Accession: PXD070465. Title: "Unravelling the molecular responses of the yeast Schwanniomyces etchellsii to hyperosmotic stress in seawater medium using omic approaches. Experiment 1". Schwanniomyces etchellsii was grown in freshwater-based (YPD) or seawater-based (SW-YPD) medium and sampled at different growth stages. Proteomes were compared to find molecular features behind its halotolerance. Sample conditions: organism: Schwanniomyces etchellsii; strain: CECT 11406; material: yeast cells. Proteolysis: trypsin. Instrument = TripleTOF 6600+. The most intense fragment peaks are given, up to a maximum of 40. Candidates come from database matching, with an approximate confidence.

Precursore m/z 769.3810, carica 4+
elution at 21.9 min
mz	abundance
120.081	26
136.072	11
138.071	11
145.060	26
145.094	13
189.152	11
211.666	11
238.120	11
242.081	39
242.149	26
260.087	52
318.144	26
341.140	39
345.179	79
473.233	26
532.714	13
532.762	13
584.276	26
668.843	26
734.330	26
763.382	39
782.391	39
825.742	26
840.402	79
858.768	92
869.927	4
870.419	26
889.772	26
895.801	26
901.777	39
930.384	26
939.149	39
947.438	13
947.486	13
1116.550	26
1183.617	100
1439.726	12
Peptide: GSDIQTQIDLHKPDLDDYRESVTSSVR
P(correct): 90%
Calculated monoisotopic mass: 3073.4952 Da | Explained intensity: 44% | Bonds covered: 7 of 26 | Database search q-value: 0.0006 | Order not fixed by the main ion series: G1-S2, I4-Q5, T6-Q7, D9-K12, P13-D17, Y18-R27
Peak annotations: b2 (145.060); b3-18 (242.081); int. IQ (242.149); b3 (260.087); b6-18 (584.276); b12^2+ (668.843); y20^3+ (782.391); y22^3+ (858.768); y15^2+ (869.927); y24^3+ (939.149); y19^2+ (1116.550); y10 (1183.617)